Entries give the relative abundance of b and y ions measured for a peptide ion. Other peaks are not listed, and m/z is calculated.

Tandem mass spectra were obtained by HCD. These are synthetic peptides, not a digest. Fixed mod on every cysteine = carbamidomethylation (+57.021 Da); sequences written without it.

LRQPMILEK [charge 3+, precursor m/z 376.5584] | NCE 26
m/z: 398.251, height: 1.00, annotation: b_3
m/z: 502.324, height: 0.61, annotation: y_4
m/z: 389.239, height: 0.46, annotation: y_3
m/z: 626.344, height: 0.36, annotation: b_5
m/z: 147.113, height: 0.21, annotation: y_1
m/z: 276.155, height: 0.21, annotation: y_2
m/z: 248.156, height: 0.15, annotation: b_4 2+
m/z: 633.364, height: 0.10, annotation: y_5
m/z: 270.192, height: 0.08, annotation: b_2
m/z: 365.712, height: 0.07, annotation: y_6 2+
m/z: 507.792, height: 0.07, annotation: y_8 2+
m/z: 199.629, height: 0.06, annotation: b_3 2+
m/z: 739.428, height: 0.06, annotation: b_6
m/z: 251.665, height: 0.03, annotation: y_4 2+
m/z: 730.417, height: 0.03, annotation: y_6
m/z: 195.123, height: 0.02, annotation: y_3 2+
m/z: 313.676, height: 0.02, annotation: b_5 2+
m/z: 495.304, height: 0.01, annotation: b_4

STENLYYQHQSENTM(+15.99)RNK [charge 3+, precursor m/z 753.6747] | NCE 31
m/z: 857.884, height: 1.00, annotation: y_13 2+
m/z: 776.352, height: 0.59, annotation: y_12 2+
m/z: 971.447, height: 0.49, annotation: y_15 2+
m/z: 914.426, height: 0.36, annotation: y_14 2+
m/z: 1035.969, height: 0.34, annotation: y_16 2+
m/z: 630.791, height: 0.24, annotation: y_10 2+
m/z: 995.457, height: 0.24, annotation: y_8
m/z: 189.087, height: 0.21, annotation: b_2
m/z: 545.257, height: 0.13, annotation: b_5
m/z: 694.820, height: 0.13, annotation: y_11 2+
m/z: 432.173, height: 0.12, annotation: b_4
m/z: 1123.516, height: 0.09, annotation: y_9
m/z: 1260.575, height: 0.07, annotation: y_10
m/z: 779.383, height: 0.06, annotation: y_6
m/z: 318.130, height: 0.05, annotation: b_3
m/z: 562.262, height: 0.04, annotation: y_9 2+
m/z: 665.340, height: 0.03, annotation: y_5
m/z: 908.425, height: 0.03, annotation: y_7
m/z: 390.195, height: 0.02, annotation: y_6 2+
m/z: 417.257, height: 0.02, annotation: y_3
m/z: 708.320, height: 0.02, annotation: b_6
m/z: 1388.634, height: 0.02, annotation: y_11
m/z: 261.156, height: 0.01, annotation: y_2

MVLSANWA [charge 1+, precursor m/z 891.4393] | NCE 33
m/z: 231.116, height: 1.00, annotation: b_2
m/z: 344.200, height: 0.37, annotation: b_3
m/z: 276.134, height: 0.30, annotation: y_2
m/z: 802.392, height: 0.16, annotation: b_7
m/z: 616.312, height: 0.12, annotation: b_6

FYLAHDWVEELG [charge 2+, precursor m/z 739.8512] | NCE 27
m/z: 1290.579, height: 1.00, annotation: b_10
m/z: 189.123, height: 0.55, annotation: y_2
m/z: 1032.494, height: 0.49, annotation: b_8
m/z: 1161.536, height: 0.46, annotation: b_9
m/z: 645.793, height: 0.36, annotation: b_10 2+
m/z: 581.272, height: 0.27, annotation: b_9 2+
m/z: 933.425, height: 0.27, annotation: b_7
m/z: 311.139, height: 0.15, annotation: b_2
m/z: 747.346, height: 0.13, annotation: b_6
m/z: 632.319, height: 0.11, annotation: b_5
m/z: 318.166, height: 0.07, annotation: y_3
m/z: 516.751, height: 0.07, annotation: b_8 2+
m/z: 467.216, height: 0.05, annotation: b_7 2+
m/z: 424.223, height: 0.04, annotation: b_3
m/z: 447.209, height: 0.04, annotation: y_4
m/z: 702.335, height: 0.03, annotation: b_11 2+
m/z: 1168.563, height: 0.03, annotation: y_10
m/z: 1055.479, height: 0.02, annotation: y_9

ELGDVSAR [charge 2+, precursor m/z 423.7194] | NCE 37
m/z: 432.257, height: 1.00, annotation: y_4
m/z: 604.305, height: 0.90, annotation: y_6
m/z: 333.188, height: 0.76, annotation: y_3
m/z: 175.119, height: 0.51, annotation: y_1
m/z: 246.156, height: 0.18, annotation: y_2
m/z: 547.283, height: 0.16, annotation: y_5
m/z: 243.134, height: 0.03, annotation: b_2
m/z: 216.632, height: 0.02, annotation: y_4 2+

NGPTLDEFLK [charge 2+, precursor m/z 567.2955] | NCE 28
m/z: 481.763, height: 1.00, annotation: y_8 2+
m/z: 651.335, height: 0.39, annotation: y_5
m/z: 764.419, height: 0.31, annotation: y_6
m/z: 962.519, height: 0.23, annotation: y_8
m/z: 865.467, height: 0.22, annotation: y_7
m/z: 510.274, height: 0.15, annotation: y_9 2+
m/z: 147.113, height: 0.11, annotation: y_1
m/z: 172.072, height: 0.10, annotation: b_2
m/z: 536.308, height: 0.07, annotation: y_4
m/z: 260.197, height: 0.05, annotation: y_2
m/z: 407.265, height: 0.05, annotation: y_3
m/z: 1019.541, height: 0.05, annotation: y_9
m/z: 269.124, height: 0.04, annotation: b_3

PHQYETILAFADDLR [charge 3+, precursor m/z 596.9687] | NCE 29
m/z: 736.362, height: 1.00, annotation: y_6
m/z: 807.400, height: 0.85, annotation: y_7
m/z: 589.294, height: 0.72, annotation: y_5
m/z: 869.415, height: 0.60, annotation: b_7
m/z: 756.331, height: 0.47, annotation: b_6
m/z: 288.203, height: 0.39, annotation: y_2
m/z: 518.257, height: 0.35, annotation: y_4
m/z: 920.484, height: 0.28, annotation: y_8
m/z: 491.753, height: 0.24, annotation: b_8 2+
m/z: 435.211, height: 0.22, annotation: b_7 2+
m/z: 368.685, height: 0.17, annotation: y_6 2+
m/z: 378.669, height: 0.15, annotation: b_6 2+
m/z: 982.499, height: 0.15, annotation: b_8
m/z: 1053.536, height: 0.15, annotation: b_9
m/z: 527.272, height: 0.12, annotation: b_9 2+
m/z: 403.230, height: 0.10, annotation: y_3
m/z: 655.283, height: 0.10, annotation: b_5
m/z: 175.119, height: 0.07, annotation: y_1
m/z: 235.119, height: 0.06, annotation: b_2
m/z: 363.178, height: 0.06, annotation: b_3
m/z: 460.745, height: 0.04, annotation: y_8 2+
m/z: 526.241, height: 0.04, annotation: b_4
m/z: 404.203, height: 0.03, annotation: y_7 2+
m/z: 328.145, height: 0.02, annotation: b_5 2+
m/z: 600.806, height: 0.01, annotation: b_10 2+

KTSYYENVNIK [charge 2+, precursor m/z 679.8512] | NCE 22
m/z: 1230.600, height: 1.00, annotation: y_10
m/z: 1129.552, height: 0.71, annotation: y_9
m/z: 230.150, height: 0.40, annotation: b_2
m/z: 879.457, height: 0.37, annotation: y_7
m/z: 147.113, height: 0.34, annotation: y_1
m/z: 1212.589, height: 0.34, annotation: b_10
m/z: 1099.505, height: 0.26, annotation: b_9
m/z: 716.394, height: 0.23, annotation: y_6
m/z: 587.351, height: 0.20, annotation: y_5
m/z: 260.197, height: 0.17, annotation: y_2
m/z: 374.240, height: 0.17, annotation: y_3
m/z: 1042.520, height: 0.17, annotation: y_8
m/z: 550.256, height: 0.14, annotation: b_9 2+
m/z: 772.351, height: 0.14, annotation: b_6
m/z: 985.463, height: 0.14, annotation: b_8
m/z: 480.245, height: 0.11, annotation: b_4
m/z: 606.798, height: 0.11, annotation: b_10 2+
m/z: 615.804, height: 0.11, annotation: y_10 2+
m/z: 643.309, height: 0.11, annotation: b_5
m/z: 317.182, height: 0.06, annotation: b_3
m/z: 473.308, height: 0.06, annotation: y_4
m/z: 886.394, height: 0.06, annotation: b_7

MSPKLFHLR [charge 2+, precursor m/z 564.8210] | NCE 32
m/z: 455.785, height: 1.00, annotation: y_7 2+
m/z: 685.414, height: 0.58, annotation: y_5
m/z: 572.330, height: 0.36, annotation: y_4
m/z: 910.562, height: 0.28, annotation: y_7
m/z: 499.301, height: 0.24, annotation: y_8 2+
m/z: 813.509, height: 0.17, annotation: y_6
m/z: 407.258, height: 0.16, annotation: y_6 2+
m/z: 175.119, height: 0.12, annotation: y_1
m/z: 425.262, height: 0.11, annotation: y_3
m/z: 219.080, height: 0.08, annotation: b_2
m/z: 997.594, height: 0.06, annotation: y_8
m/z: 288.203, height: 0.05, annotation: y_2
m/z: 557.312, height: 0.03, annotation: b_5
m/z: 343.211, height: 0.01, annotation: y_5 2+

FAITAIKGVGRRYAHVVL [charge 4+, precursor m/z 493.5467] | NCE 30
m/z: 820.491, height: 1.00, annotation: y_15 2+
m/z: 585.349, height: 0.73, annotation: y_10 2+
m/z: 547.330, height: 0.70, annotation: y_15 3+
m/z: 585.025, height: 0.70, annotation: y_16 3+
m/z: 219.113, height: 0.65, annotation: b_2
m/z: 132.102, height: 0.64, annotation: y_1
m/z: 547.983, height: 0.64, annotation: b_15 3+
m/z: 608.704, height: 0.62, annotation: y_17 3+
m/z: 821.470, height: 0.58, annotation: b_15 2+
m/z: 769.968, height: 0.55, annotation: y_14 2+
m/z: 677.907, height: 0.35, annotation: y_12 2+
m/z: 581.006, height: 0.28, annotation: b_16 3+
m/z: 734.449, height: 0.28, annotation: y_13 2+
m/z: 613.859, height: 0.26, annotation: y_11 2+
m/z: 231.170, height: 0.22, annotation: y_2
m/z: 717.422, height: 0.14, annotation: b_13 2+
m/z: 513.647, height: 0.11, annotation: y_14 3+
m/z: 614.028, height: 0.09, annotation: b_17 3+
m/z: 332.197, height: 0.06, annotation: b_3
m/z: 429.253, height: 0.04, annotation: y_7 2+
m/z: 489.968, height: 0.04, annotation: y_13 3+
m/z: 871.005, height: 0.04, annotation: b_16 2+

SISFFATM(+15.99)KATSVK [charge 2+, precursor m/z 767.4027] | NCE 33
m/z: 201.123, height: 1.00, annotation: b_2
m/z: 667.345, height: 0.63, annotation: y_12 2+
m/z: 952.513, height: 0.63, annotation: y_9
m/z: 288.155, height: 0.60, annotation: b_3
m/z: 1099.582, height: 0.49, annotation: y_10
m/z: 881.476, height: 0.40, annotation: y_8
m/z: 147.113, height: 0.38, annotation: y_1
m/z: 550.294, height: 0.32, annotation: y_10 2+
m/z: 505.298, height: 0.26, annotation: y_5
m/z: 623.829, height: 0.26, annotation: y_11 2+
m/z: 1333.682, height: 0.25, annotation: y_12
m/z: 434.261, height: 0.23, annotation: y_4
m/z: 633.393, height: 0.23, annotation: y_6
m/z: 333.213, height: 0.21, annotation: y_3
m/z: 246.181, height: 0.18, annotation: y_2
m/z: 780.428, height: 0.17, annotation: y_7
m/z: 1246.650, height: 0.13, annotation: y_11
m/z: 476.760, height: 0.09, annotation: y_9 2+
m/z: 582.292, height: 0.06, annotation: b_5
m/z: 441.242, height: 0.04, annotation: y_8 2+
m/z: 723.887, height: 0.04, annotation: y_13 2+
m/z: 653.329, height: 0.03, annotation: b_6
m/z: 390.718, height: 0.02, annotation: y_7 2+
m/z: 515.257, height: 0.02, annotation: b_9 2+
m/z: 754.377, height: 0.02, annotation: b_7
m/z: 901.412, height: 0.02, annotation: b_8
m/z: 1201.592, height: 0.02, annotation: b_11
m/z: 1288.624, height: 0.01, annotation: b_12